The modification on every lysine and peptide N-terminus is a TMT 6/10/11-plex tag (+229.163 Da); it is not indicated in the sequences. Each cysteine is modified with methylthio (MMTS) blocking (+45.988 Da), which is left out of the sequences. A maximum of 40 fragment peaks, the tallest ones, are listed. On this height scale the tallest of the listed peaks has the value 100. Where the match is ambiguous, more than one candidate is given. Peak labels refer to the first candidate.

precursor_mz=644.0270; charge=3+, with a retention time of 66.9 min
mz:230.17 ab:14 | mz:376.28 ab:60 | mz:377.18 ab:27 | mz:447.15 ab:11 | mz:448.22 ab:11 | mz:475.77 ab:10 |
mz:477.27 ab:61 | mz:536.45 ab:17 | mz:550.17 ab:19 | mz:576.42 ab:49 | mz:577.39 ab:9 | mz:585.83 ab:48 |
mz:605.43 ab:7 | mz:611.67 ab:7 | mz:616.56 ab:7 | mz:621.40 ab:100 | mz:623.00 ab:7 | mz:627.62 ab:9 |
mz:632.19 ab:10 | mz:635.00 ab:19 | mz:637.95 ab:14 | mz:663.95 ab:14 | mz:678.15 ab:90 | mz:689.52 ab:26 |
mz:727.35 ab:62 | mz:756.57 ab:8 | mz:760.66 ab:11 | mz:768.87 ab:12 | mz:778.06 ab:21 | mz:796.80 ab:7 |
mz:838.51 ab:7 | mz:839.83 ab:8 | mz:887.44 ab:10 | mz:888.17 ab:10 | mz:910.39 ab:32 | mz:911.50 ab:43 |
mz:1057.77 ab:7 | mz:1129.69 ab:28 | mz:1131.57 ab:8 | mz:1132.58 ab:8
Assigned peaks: 621.40 = b(10)++ | 678.15 = b(11)++ | 727.35 = b(12)++ | 477.27 = y(2) | 376.28 = y(1) | 576.42 = y(3) | 585.83 = b(9)++ | 689.52 = y(4) | 778.06 = b(13)++ | 550.17 = b(8)++ | 663.95 = y(11)-H2O++ | 768.87 = b(13)-H2O++ | 447.15 = b(6)++ | 760.66 = y(5) | 475.77 = b(7)++ | 577.39 = y(3) isotope | 756.57 = b(5) | 616.56 = y(10)++
Matches:
1. VQELGHGCAALVTK [confident, 99%]
Modified residues: only the fixed ones | Monoisotopic mass: 1929.0582 Da | Precursor error: +0.5 ppm | Explained intensity: 67% | Backbone bonds with an ion: 10 of 13 | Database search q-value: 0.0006 | Source protein: Talin-1 (TLN1, Q9Y490) | Precursor neutral mass: 1929.059 Da

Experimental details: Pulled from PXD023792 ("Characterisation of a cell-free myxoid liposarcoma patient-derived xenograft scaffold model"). Material from Homo sapiens was analysed. The sample: material: decellularised tumour scaffold; clinical group: myxoid liposarcoma. Proteins were cut into peptides with trypsin. Setup: Orbitrap Fusion, CID. The fragment scans are low resolution (about ±0.5 m/z).